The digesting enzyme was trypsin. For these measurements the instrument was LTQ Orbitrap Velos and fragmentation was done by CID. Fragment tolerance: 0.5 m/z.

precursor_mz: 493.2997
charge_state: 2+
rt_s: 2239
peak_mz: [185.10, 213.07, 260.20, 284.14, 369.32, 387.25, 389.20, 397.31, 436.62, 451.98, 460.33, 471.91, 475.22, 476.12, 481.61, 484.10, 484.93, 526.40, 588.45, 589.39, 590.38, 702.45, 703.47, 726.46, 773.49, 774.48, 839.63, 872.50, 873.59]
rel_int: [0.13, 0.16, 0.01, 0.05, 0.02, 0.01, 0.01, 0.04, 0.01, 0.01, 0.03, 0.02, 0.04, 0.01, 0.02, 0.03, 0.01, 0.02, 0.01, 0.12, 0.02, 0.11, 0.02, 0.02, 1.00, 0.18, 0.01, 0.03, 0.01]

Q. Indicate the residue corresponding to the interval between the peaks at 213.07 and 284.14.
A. The observed gap, 71.07, agrees with the residue mass of alanine (A), 71.04.

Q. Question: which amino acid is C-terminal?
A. Lysine, i.e. K.

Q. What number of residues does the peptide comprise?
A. The peptide has 9 residues.

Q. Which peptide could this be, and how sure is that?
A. IVAIEAEIK [99%]

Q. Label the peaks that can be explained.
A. 185.10 (a2+); 213.07 (b2+); 260.20 (y2+); 284.14 (b3+); 369.32 (a4+); 397.31 (b4+); 460.33 (y4+); 526.40 (b5+); 589.39 (y5+); 590.38 (y5+ iso1); 702.45 (y6+); 703.47 (y6+ iso1); 726.46 (b7+); 773.49 (y7+); 774.48 (y7+ iso1); 872.50 (y8+); 873.59 (y8+ iso1)

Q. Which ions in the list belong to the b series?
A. b2, b3, b4, b5 and b7.

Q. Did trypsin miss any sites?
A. Missed cleavages: none.

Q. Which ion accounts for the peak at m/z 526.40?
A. m/z 526.40 represents b5+, namely the first 5 residues (IVAIE), charge 1+.